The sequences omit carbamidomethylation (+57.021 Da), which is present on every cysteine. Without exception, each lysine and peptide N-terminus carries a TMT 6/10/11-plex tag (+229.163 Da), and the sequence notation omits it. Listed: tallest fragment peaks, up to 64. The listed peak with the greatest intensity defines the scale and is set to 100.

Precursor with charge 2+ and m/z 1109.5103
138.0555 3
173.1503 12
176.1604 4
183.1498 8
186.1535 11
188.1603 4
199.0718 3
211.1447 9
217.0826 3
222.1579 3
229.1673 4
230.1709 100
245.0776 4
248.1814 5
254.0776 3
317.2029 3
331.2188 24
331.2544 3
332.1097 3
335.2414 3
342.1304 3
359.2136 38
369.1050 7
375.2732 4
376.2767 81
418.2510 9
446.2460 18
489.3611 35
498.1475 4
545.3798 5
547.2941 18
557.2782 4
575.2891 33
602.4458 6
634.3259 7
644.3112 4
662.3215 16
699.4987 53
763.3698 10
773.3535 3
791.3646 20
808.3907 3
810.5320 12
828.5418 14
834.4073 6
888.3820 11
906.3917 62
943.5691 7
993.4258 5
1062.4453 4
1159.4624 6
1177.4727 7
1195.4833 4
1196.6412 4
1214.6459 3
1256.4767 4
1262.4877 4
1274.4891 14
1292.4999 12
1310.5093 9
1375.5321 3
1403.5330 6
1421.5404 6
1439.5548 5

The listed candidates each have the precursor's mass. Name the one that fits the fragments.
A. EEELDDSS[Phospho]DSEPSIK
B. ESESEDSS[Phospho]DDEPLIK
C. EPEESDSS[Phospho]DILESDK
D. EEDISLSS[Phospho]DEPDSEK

B (ESESEDSS[Phospho]DDEPLIK).

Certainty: 95%
Fragment ions: y1 at 376.2767 | y2 at 489.3611 | y3 at 602.4458 | y4 at 699.4987 | y5 at 828.5418 | y6 at 943.5691 | b1 at 359.2136 | b2 at 446.2460 | b3 at 575.2891 | b4 at 662.3215 | b5 at 791.3646 | b6 at 906.3917 | b7 at 993.4258 | y5-H2O at 810.5320 | y9-H3PO4 at 1214.6459 | b3-H2O at 557.2782 | b4-H2O at 644.3112 | b5-H2O at 773.3535 | b6-H2O at 888.3820 | b8-H3PO4 at 1062.4453 | b9-H3PO4 at 1177.4727 | b10-H3PO4 at 1292.4999 | b11-H3PO4 at 1421.5404 | a1 at 331.2188 | a2 at 418.2510 | a3 at 547.2941 | a4 at 634.3259 | a5 at 763.3698 | int(PL-CO) at 183.1498 | int(SE-H2O) at 199.0718 | int(PL) at 211.1447 | int(SE) at 217.0826 | int(ED) at 245.0776 | int(SED) at 332.1097 | int(DEP) at 342.1304 | intact tag at 230.1709